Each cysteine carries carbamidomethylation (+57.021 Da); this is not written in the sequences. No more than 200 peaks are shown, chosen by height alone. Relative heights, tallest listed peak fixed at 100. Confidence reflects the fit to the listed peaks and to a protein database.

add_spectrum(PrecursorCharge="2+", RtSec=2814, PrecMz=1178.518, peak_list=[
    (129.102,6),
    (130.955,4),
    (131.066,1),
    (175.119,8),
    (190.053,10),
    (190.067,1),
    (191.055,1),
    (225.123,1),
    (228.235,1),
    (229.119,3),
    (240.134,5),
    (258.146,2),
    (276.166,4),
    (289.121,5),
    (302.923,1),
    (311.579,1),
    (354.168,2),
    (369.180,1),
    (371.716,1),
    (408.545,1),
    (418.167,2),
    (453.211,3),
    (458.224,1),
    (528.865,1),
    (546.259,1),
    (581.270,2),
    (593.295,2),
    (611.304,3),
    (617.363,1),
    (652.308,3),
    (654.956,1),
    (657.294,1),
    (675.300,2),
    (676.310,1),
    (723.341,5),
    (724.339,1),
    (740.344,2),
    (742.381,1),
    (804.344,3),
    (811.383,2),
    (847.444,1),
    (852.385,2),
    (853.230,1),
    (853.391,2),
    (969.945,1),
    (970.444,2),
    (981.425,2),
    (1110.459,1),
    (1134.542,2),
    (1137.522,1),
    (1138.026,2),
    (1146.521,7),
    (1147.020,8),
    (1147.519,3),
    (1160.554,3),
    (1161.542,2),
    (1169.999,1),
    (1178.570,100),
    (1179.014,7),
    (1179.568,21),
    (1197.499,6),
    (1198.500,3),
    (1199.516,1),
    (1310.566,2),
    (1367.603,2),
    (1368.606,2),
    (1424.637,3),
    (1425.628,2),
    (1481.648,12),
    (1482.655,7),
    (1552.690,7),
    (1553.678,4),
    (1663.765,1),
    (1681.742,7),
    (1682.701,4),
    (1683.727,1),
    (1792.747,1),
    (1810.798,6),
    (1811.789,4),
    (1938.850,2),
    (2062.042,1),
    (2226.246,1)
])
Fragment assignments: 175.119 [y1+ +R]; 453.211 [y3+ +YD]; 581.270 [y4+ +Q]; 652.308 [y5+ +A]; 723.341 [y6+ +A]; 852.385 [y7+ +E]; 981.425 [y8+ +E]; 1110.459 [y9+ +E]; 1197.499 [y10+ +S]; 1310.566 [y11+ +I]; 1367.603 [y12+ +G]; 1424.637 [y13+ +G]; 1481.648 [y14+ +G]; 1552.690 [y15+ +A]; 1681.742 [y16+ +E]; 1810.798 [y17+ +E]; 1938.850 [y18+ +K]; 969.945 [y18++]; 190.053 [b1+ +(+42.01)-M(+15.99)]; 289.121 [b2+ +V]; 418.167 [b3+ +E]; 546.259 [b4+ +K]; 675.300 [b5+ +E]; 804.344 [b6+ +E]; 1792.747 [y17-H2O+]; 225.123 [b2-CH4SO+]; 354.168 [b3-CH4SO+]; 611.304 [b5-CH4SO+]; 657.294 [b5-H2O+]; 740.344 [b6-CH4SO+]; 811.383 [b7-CH4SO+]; 1146.521 [p-CH4SO++]; 1169.999 [p-NH3++]; 229.119 [internal-VE]; 240.134 [internal-EK-H2O]; 258.146 [internal-EK]; 458.224 [internal-KEEA]; 191.055 [b1+ iso1]; 724.339 [y6+ iso1]; 853.391 [y7+ iso1]; 970.444 [y18++ iso1]; 1147.020 [p-CH4SO++ iso1]; 1147.519 [p-CH4SO++ iso2]; 1198.500 [y10+ iso1]; 1368.606 [y12+ iso1]; 1482.655 [y14+ iso1]; 1811.789 [y17+ iso1]
Plausible peptides:
* (+42.01)-M(+15.99)VEKEEAGGGISEEEAAQYDR, firm, 99%
Mods: acetylation on the N-terminus and oxidation on M1; Theoretical neutral mass: 2355.0173 Da; Share of listed intensity explained: 46%; Backbone bonds with an ion: 19 of 20; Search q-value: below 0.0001; Protein match: SUMO-activating enzyme subunit 1 (SAE1, Q9UBE0); Taxon: Homo sapiens; Neutral mass: 2355.021 Da; Stretches of unproven order: Y19-D20

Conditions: Origin (species): Homo sapiens. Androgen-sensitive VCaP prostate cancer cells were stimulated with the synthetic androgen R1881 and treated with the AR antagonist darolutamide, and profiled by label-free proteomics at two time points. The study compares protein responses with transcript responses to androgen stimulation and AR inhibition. The sample: strain: VCaP; material: prostate cancer cell line. The enzyme used for digestion was trypsin. Instrument = Q Exactive Plus; fragmentation = HCD.